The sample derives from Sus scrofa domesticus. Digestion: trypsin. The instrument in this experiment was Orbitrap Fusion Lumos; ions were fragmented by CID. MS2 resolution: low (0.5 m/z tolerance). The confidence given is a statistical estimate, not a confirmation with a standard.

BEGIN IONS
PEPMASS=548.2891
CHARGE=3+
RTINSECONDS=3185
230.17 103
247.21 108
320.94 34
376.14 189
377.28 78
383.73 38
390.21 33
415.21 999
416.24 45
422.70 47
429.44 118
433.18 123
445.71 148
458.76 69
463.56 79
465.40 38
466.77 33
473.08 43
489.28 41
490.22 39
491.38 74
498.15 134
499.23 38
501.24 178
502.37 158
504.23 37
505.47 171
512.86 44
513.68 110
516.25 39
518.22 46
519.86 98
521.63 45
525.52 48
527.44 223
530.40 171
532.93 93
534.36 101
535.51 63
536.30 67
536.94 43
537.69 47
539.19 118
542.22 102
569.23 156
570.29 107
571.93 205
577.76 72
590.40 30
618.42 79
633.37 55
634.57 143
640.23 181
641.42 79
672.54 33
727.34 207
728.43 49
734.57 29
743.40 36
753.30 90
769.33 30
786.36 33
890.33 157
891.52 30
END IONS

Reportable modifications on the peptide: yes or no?
Yes, this peptide has a TMT 6/10/11-plex tag on the N-terminus.

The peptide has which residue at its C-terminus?
Arginine, R.

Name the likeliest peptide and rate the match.
  (+229.16)-VGDPEYLAAWHR [near certain]

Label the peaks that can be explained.
445.71: b6++, 458.76: y7++, 498.15: y3+, 499.23: y3+ iso1, 501.24: b3+, 537.69: b8++, 542.22: precursor-H2O+++, 569.23: y4+, 571.93: y9++, 640.23: y5+, 641.42: y5+ iso1, 727.34: b5+, 728.43: b5+ iso1, 753.30: y6+, 890.33: b6+, 891.52: b6+ iso1